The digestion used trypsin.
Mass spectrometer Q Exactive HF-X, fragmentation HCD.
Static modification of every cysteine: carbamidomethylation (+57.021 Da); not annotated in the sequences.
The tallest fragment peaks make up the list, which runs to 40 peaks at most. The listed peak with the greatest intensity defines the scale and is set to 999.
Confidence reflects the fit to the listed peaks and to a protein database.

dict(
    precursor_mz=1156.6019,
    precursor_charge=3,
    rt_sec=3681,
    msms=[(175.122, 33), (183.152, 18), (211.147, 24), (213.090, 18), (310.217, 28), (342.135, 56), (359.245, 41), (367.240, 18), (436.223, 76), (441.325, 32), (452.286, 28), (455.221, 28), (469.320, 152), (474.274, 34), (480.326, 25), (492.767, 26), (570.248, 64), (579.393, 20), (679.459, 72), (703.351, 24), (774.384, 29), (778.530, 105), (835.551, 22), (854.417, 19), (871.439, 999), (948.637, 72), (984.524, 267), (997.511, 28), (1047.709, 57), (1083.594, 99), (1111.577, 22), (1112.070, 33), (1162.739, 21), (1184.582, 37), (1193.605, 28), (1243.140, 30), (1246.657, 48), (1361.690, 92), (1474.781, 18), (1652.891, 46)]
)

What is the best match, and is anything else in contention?
* KLNIPIVGIVDTNCDPDEIDYVIPANDDAIR, near certain, 99%

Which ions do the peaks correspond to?
175.122 y1
183.152 IP-CO internal
211.147 IP internal
213.090 DP internal
310.217 PIV internal
342.135 PDE internal
359.245 y3
367.240 PIVG internal
436.223 y8++
441.325 a4
455.221 PDEI internal
469.320 b4
474.274 y4
480.326 PIVGI internal
492.767 y9++
570.248 PDEID internal
579.393 PIVGIV internal
679.459 b6
703.351 y6
774.384 y7
778.530 b7
835.551 b8
854.417 y8-NH3
871.439 y8
948.637 b9
984.524 y9
997.511 b18++
1047.709 b10
1083.594 y10
1111.577 b20++
1112.070 b20++ iso1
1162.739 b11
1184.582 b21-NH3++
1246.657 y11
1361.690 y12
1474.781 y13
1652.891 b15

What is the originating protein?
Small ribosomal subunit protein uS2 (rpsB, A0A1D2K665, Brochothrix thermosphacta), residues 178 to 208.

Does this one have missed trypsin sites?
1 left uncut: after K1.

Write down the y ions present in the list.
y1, y3, y4, y6, y7, y8, y9, y10, y11, y12 and y13.